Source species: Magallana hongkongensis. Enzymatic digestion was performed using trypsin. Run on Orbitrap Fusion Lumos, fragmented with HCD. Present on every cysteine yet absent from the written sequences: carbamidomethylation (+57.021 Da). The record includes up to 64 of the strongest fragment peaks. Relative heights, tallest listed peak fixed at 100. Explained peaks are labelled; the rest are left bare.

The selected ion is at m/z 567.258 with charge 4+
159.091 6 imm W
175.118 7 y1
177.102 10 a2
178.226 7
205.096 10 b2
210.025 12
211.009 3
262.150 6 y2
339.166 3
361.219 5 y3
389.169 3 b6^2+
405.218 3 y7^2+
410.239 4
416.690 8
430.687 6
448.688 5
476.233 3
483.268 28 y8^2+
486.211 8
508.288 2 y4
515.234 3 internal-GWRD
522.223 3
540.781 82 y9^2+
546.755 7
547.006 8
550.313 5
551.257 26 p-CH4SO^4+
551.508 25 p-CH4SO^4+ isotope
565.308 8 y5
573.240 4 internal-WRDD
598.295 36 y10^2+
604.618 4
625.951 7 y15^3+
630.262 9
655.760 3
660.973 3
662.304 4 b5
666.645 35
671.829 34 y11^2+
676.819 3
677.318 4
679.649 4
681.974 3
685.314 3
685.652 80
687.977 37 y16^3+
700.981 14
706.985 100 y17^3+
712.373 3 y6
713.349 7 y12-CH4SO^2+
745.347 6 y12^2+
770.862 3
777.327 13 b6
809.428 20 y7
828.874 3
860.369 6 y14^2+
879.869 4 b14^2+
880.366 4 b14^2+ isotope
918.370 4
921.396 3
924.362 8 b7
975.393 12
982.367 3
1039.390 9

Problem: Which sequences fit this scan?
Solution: FGWRDDM[+15.9949]FDDRPFGFVSR - confident

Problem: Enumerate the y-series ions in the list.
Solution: y1, y2, y3, y4, y5, y6, y7, y8, y9, y10, y11, y12, y14, y15, y16 and y17.

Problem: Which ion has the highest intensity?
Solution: The ion observed at m/z 706.985 is y17^3+. It represents the last 17 residues (GWRDDMFDDRPFGFVSR), charge 3+.